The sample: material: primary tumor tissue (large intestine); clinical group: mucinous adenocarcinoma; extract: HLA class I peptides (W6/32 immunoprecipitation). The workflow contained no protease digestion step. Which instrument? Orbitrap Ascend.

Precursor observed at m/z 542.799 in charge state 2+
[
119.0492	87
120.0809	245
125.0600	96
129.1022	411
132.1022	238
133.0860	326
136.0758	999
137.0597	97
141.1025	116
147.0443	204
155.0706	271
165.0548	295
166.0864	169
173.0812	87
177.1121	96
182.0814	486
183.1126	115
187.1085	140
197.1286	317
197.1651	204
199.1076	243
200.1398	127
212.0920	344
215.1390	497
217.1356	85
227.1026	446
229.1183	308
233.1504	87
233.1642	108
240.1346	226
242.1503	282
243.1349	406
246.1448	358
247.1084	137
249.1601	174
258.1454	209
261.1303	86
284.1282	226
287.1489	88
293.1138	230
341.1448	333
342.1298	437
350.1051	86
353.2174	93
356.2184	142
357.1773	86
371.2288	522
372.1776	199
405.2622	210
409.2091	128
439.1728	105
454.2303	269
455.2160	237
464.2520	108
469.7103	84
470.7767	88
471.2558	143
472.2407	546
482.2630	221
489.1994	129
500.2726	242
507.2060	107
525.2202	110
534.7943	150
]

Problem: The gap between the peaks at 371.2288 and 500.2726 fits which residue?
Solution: It works out to 129.0438, which fits glutamate (E) (residue mass 129.0426).

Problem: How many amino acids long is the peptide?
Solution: 9 amino acid residues.

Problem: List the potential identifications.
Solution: KELELPENI, probability 99%

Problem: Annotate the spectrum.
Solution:
* 132.10 = y1
* 229.12 = y2-NH3
* 240.13 = b2-H2O
* 246.14 = y2
* 258.15 = b2
* 341.14 = int PEN
* 353.22 = b3-H2O
* 356.22 = int LEL
* 357.18 = y3-H2O
* 371.23 = b3
* 372.18 = int ELE
* 454.23 = y4-H2O
* 455.22 = y4-NH3
* 472.24 = y4
* 482.26 = b4-H2O
* 500.27 = b4

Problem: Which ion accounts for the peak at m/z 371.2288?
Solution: That peak, m/z 371.2288, is b3: the first 3 residues (KEL), charge 1+.

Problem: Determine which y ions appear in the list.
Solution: y1, y2 and y4.

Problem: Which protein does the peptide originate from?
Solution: Mitogen-activated protein kinase kinase kinase 8 (MAP3K8, P41279), residues 415 to 423.